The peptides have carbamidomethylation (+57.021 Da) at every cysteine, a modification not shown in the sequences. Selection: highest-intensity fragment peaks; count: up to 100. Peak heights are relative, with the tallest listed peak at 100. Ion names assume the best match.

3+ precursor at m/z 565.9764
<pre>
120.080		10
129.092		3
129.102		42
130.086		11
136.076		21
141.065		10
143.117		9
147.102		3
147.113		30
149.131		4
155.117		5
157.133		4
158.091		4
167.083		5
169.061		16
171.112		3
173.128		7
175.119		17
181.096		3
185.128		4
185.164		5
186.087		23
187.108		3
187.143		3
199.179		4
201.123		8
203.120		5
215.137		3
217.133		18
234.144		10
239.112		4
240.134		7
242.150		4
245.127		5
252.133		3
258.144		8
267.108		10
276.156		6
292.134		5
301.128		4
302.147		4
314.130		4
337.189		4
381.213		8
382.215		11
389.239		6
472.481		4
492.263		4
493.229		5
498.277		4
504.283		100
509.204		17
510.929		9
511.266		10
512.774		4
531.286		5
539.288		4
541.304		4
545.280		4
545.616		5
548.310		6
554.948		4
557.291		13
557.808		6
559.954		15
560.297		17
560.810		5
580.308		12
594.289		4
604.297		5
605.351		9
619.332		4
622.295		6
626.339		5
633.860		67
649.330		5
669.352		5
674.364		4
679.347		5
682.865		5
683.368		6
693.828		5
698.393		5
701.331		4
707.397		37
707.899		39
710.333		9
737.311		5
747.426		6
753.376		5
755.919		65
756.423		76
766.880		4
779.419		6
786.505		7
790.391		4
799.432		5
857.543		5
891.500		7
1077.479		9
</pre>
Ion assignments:
y1+ +K: 147.113
y2+ +E: 276.156
y3+ +L: 389.239
y7+: 786.505
y8+ +A: 857.543
y12++: 605.351
y13++ +G: 633.860
y14++ +F: 707.397
y15++ +P: 755.919
y15+++: 504.283
b2+ +AN: 186.087
y1-H2O+: 129.102
y1-NH3+: 130.086
y2-H2O+: 258.144
y14-H2O++: 698.393
b2-NH3+: 169.061
a2+: 158.091
precursor-NH3+++: 560.297
PFG internal: 302.147
immonium F: 120.080
y14++ M+1: 707.899
y15++ M+1: 756.423
Suggested sequence: ANPFGGASHAKGIVLEK
Chance of being right: 99%
Modified residues: none
Calculated monoisotopic mass: 1694.9104 Da
Precursor neutral mass: 1694.907 Da
Order not shown by the fragments: A1-N2, G6-H9, K11-V14

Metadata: Origin (species): Homo sapiens. Proteins were cut into peptides with trypsin. Recorded with HCD fragmentation (instrument: Orbitrap Fusion Lumos).